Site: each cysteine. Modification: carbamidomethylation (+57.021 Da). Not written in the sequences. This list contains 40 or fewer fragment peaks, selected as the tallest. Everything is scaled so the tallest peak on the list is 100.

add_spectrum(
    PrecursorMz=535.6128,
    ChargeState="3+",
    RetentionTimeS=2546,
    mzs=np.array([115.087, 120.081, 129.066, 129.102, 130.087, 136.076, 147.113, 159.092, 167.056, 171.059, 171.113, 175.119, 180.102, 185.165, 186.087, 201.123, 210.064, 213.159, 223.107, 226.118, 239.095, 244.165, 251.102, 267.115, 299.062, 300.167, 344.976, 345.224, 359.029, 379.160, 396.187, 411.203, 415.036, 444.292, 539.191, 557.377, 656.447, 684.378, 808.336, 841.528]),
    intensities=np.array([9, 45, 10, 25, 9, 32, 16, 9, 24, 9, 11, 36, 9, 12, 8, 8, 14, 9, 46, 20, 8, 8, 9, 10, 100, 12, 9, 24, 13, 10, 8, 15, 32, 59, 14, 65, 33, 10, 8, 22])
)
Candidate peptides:
1. SYQCPQGQVIVAVR: 0.99
Formula: C69H113N21O21S | Calculated monoisotopic mass: 1603.8141 Da | Backbone bonds with an ion: 9 of 13 | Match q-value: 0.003 | Protein: Dermatopontin (DPT, Q07507) | Location: 47-60 | Taxon: Homo sapiens | Observed mass: 1603.817 Da | Order not shown by the fragments: S1-Y2, P5-Q6, G7-Q8, A12-V13
Fragment assignments: 175.119 y1, 345.224 y3, 444.292 y4, 557.377 y5, 656.447 y6, 841.528 y8, 251.102 b2, 379.160 b3, 539.191 b4, 223.107 a2, 171.113 int. VA, 185.165 int. VI-28, 186.087 int. QG, 213.159 int. VI, 226.118 int. PQ, 136.076 imm Y

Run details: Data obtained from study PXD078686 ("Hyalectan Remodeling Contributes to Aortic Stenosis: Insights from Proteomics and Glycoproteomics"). Sample source (organism): Homo sapiens. Recorded for this sample: material: aortic valve leaflet; extract: 4 M guanidine hydrochloride extract (core matrisome), deglycosylated. The digestion used trypsin. Note that the data were acquired on Q Exactive HF with HCD fragmentation.